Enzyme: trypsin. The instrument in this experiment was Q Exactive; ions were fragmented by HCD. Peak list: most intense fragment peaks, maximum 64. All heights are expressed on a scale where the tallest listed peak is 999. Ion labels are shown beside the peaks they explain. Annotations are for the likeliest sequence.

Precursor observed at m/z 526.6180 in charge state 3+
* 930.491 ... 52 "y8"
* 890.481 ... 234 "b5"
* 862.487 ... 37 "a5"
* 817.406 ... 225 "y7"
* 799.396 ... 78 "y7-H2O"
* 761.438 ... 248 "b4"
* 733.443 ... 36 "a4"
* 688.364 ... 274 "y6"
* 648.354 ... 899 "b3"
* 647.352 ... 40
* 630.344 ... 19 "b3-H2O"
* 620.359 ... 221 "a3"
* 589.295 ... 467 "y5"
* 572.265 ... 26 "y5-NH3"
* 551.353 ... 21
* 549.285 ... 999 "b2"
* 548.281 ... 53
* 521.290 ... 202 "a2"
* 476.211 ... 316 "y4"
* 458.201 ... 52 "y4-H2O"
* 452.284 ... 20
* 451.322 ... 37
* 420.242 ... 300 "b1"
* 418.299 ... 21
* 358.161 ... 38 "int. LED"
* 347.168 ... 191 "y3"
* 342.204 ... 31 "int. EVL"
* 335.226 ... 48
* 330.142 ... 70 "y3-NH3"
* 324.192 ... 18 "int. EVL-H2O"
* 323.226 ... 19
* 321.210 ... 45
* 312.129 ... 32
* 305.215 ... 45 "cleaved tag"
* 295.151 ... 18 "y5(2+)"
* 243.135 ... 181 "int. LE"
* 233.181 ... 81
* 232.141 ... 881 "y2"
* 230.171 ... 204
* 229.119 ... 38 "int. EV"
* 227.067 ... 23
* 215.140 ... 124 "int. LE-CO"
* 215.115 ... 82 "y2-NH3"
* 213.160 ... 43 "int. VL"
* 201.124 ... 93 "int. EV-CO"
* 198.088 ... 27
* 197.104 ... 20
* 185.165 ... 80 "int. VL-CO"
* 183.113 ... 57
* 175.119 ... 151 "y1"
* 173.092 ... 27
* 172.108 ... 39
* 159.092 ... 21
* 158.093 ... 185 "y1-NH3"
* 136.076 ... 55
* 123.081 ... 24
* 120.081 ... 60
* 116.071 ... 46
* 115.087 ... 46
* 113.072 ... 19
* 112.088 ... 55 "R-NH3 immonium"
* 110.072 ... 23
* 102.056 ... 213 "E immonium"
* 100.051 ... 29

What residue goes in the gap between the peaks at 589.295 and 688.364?
Observed 99.069, residue mass 99.068, matched to valine (V).

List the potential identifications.
[TMTpro]-DEVLEVLEDGR
Confidence: 99%

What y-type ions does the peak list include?
y1, y2, y3, y4, y5, y6, y7 and y8.

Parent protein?
Epidermal growth factor receptor kinase substrate 8-like protein 2 (EPS8L2, Q9H6S3), residues 516 to 526.